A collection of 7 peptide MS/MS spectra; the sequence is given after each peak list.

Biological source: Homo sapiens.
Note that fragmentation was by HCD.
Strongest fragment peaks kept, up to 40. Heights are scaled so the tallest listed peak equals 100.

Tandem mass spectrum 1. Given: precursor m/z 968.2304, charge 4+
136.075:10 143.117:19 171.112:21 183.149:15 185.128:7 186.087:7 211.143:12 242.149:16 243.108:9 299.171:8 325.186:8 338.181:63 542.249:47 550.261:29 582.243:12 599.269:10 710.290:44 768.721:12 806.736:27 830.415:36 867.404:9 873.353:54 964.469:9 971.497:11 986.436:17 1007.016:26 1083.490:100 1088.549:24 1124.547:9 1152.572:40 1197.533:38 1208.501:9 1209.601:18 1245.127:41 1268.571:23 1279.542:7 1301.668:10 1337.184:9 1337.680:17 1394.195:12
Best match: (+43.01)-VAFQNPQTHVIENLHAAAYRNALANPLYC(+57.02)PDYR, probability 0.90
Interpreted peaks: 136.08 [immonium Y] | 183.15 [internal PL-CO] | 185.13 [internal AL] | 186.09 [internal NA] | 211.14 [internal PL] | 243.11 [internal QN] | 299.17 [internal NAL] | 325.19 [internal NPL] | 338.18 [y(2)+] | 542.25 [y(8)++] | 550.26 [y(4)+] | 599.27 [y(9)++] | 710.29 [y(5)+] | 768.72 [b(20)+++] | 806.74 [b(21)+++] | 830.42 [b(22)+++] | 873.35 [y(6)+] | 986.44 [y(7)+] | 1083.49 [y(8)+] | 1152.57 [b(20)++] | 1197.53 [y(9)+] | 1209.60 [b(21)++] | 1245.13 [b(22)++] | 1268.57 [y(10)+] | 1301.67 [b(23)++] | 1337.18 [b(24)++] | 1337.68 [b(24)++ M+1] | 1394.20 [b(25)++]

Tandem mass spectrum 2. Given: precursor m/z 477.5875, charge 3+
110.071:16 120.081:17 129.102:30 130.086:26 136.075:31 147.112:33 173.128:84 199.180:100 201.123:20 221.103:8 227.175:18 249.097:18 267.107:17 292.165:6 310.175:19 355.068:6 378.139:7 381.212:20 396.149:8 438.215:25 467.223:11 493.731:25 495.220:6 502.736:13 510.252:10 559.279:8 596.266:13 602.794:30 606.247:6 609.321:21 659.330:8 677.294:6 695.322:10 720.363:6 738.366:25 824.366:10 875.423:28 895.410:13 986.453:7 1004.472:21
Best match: LLSIEHEVEAYK, probability 0.99
Interpreted peaks: 110.07 [immonium H] | 129.10 [y(1)-H2O+] | 130.09 [y(1)-NH3+] | 136.08 [immonium Y] | 147.11 [y(1)+] | 173.13 [internal LS-CO] | 199.18 [a(2)+] | 201.12 [internal LS] | 227.18 [b(2)+] | 249.10 [internal EH-H2O] | 267.11 [internal EH] | 292.17 [y(2)-H2O+] | 310.18 [y(2)+] | 378.14 [internal EHE-H2O] | 381.21 [y(3)+] | 396.15 [internal EHE] | 438.22 [y(7)++] | 467.22 [internal SIEH] | 493.73 [y(8)-H2O++] | 495.22 [internal EHEV] | 502.74 [y(8)++] | 510.25 [y(4)+] | 559.28 [y(9)++] | 602.79 [y(10)++] | 609.32 [y(5)+] | 659.33 [y(11)++] | 738.37 [y(6)+] | 875.42 [y(7)+] | 986.45 [y(8)-H2O+] | 1004.47 [y(8)+]

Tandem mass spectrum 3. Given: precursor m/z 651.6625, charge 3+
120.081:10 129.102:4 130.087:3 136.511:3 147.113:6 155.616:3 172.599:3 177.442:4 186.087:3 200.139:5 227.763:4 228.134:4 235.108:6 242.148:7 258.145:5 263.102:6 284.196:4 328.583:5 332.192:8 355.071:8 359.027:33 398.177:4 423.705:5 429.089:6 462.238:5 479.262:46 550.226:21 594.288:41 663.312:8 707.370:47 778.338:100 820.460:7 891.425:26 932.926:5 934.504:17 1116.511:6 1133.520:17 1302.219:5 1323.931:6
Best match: YRDDLDLQNLIDFGQK, probability 0.99
Interpreted peaks: 120.08 [immonium F] | 129.10 [y(1)-H2O+] | 130.09 [y(1)-NH3+] | 147.11 [y(1)+] | 186.09 [internal GQ] | 200.14 [internal NL-CO] | 228.13 [internal NL] | 235.11 [internal DF-CO] | 242.15 [internal LQ] | 258.15 [y(2)-NH3+] | 263.10 [internal DF] | 332.19 [y(3)+] | 462.24 [y(4)-NH3+] | 479.26 [y(4)+] | 550.23 [b(4)+] | 594.29 [y(5)+] | 663.31 [b(5)+] | 707.37 [y(6)+] | 778.34 [b(6)+] | 820.46 [y(7)+] | 891.43 [b(7)+] | 934.50 [y(8)+] | 1116.51 [b(9)-NH3+] | 1133.52 [b(9)+]

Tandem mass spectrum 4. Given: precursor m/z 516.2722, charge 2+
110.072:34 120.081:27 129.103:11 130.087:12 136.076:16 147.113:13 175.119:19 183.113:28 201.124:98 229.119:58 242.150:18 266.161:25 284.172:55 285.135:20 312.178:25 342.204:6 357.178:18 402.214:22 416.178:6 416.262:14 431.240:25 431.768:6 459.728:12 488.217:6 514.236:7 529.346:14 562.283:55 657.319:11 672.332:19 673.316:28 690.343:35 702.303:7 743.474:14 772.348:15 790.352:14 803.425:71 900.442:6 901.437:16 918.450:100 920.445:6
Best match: IN(+0.98)LQMFHK, probability 0.99
Interpreted peaks: 110.07 [immonium H] | 120.08 [immonium F] | 129.10 [y(1)-H2O+] | 130.09 [y(1)-NH3+] | 147.11 [y(1)+] | 201.12 [a(2)+] | 229.12 [b(2)+] | 242.15 [internal LQ] | 266.16 [y(2)-H2O+] | 284.17 [y(2)+] | 285.14 [internal FH] | 342.20 [b(3)+] | 357.18 [internal N(+0.98)LQ] | 402.21 [y(6)++] | 416.18 [internal MFH] | 431.24 [y(3)+] | 459.73 [y(7)++] | 488.22 [internal N(+0.98)LQM] | 562.28 [y(4)+] | 673.32 [y(5)-NH3+] | 690.34 [y(5)+] | 803.43 [y(6)+] | 918.45 [y(7)+]

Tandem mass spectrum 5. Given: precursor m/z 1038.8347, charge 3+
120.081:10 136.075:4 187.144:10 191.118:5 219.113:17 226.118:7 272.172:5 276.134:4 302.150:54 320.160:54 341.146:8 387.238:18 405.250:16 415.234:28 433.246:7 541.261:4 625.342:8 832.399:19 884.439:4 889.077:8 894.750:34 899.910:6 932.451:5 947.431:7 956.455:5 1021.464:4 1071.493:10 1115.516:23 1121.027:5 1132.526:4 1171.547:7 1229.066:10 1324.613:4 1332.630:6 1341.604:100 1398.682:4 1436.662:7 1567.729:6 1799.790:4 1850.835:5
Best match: FATIPQDTVTEITSSSPSHPAN(+0.98)SFYYPR, probability 0.99
Interpreted peaks: 120.08 [immonium F] | 136.08 [immonium Y] | 191.12 [a(2)+] | 219.11 [b(2)+] | 226.12 [internal PQ] | 272.17 [y(2)+] | 302.15 [b(3)-H2O+] | 320.16 [b(3)+] | 341.15 [internal PQD] | 405.25 [a(4)+] | 415.23 [b(4)-H2O+] | 433.25 [b(4)+] | 541.26 [internal PQDTV] | 832.40 [y(6)+] | 899.91 [y(16)++] | 932.45 [y(25)+++] | 947.43 [y(7)+] | 956.46 [y(17)++] | 1071.49 [y(19)++] | 1115.52 [y(9)+] | 1121.03 [y(20)++] | 1171.55 [y(21)++] | 1229.07 [y(22)++] | 1436.66 [y(12)+]

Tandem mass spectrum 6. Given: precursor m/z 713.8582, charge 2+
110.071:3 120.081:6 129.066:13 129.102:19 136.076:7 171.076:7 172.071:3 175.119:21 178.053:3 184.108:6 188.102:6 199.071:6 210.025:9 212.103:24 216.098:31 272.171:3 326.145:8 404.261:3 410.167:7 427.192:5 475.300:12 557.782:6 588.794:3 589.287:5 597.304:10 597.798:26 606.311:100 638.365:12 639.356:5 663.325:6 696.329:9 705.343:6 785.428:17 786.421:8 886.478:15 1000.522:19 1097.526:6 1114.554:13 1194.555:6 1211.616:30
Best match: TNPNNTFYATKR, probability 0.99
Interpreted peaks: 120.08 [immonium F] | 136.08 [immonium Y] | 175.12 [y(1)+] | 184.11 [internal NP-CO] | 188.10 [a(2)+] | 199.07 [b(2)-NH3+] | 212.10 [internal NP] | 216.10 [b(2)+] | 326.15 [internal NPN] | 404.26 [y(3)+] | 410.17 [b(4)-NH3+] | 427.19 [b(4)+] | 475.30 [y(4)+] | 557.78 [y(9)++] | 597.30 [y(10)-H2O++] | 597.80 [y(10)-NH3++] | 606.31 [y(10)++] | 638.37 [y(5)+] | 663.33 [y(11)++] | 705.34 [parent-NH3++] | 785.43 [y(6)+] | 886.48 [y(7)+] | 1000.52 [y(8)+] | 1097.53 [y(9)-NH3+] | 1114.55 [y(9)+] | 1211.62 [y(10)+]

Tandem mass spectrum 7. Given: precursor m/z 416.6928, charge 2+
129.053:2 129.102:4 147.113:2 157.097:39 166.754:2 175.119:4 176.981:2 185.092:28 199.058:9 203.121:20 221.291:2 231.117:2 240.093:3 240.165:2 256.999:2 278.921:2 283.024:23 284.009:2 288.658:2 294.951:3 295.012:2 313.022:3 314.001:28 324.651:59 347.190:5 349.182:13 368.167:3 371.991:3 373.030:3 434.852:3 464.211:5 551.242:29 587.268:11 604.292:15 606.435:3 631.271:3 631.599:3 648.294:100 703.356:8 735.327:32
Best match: PSPSDSSR, probability 0.99
Interpreted peaks: 157.10 [a(2)+] | 175.12 [y(1)+] | 185.09 [b(2)+] | 324.65 [y(6)++] | 349.18 [y(3)+] | 368.17 [y(7)++] | 464.21 [y(4)+] | 551.24 [y(5)+] | 631.27 [y(6)-NH3+] | 648.29 [y(6)+] | 735.33 [y(7)+]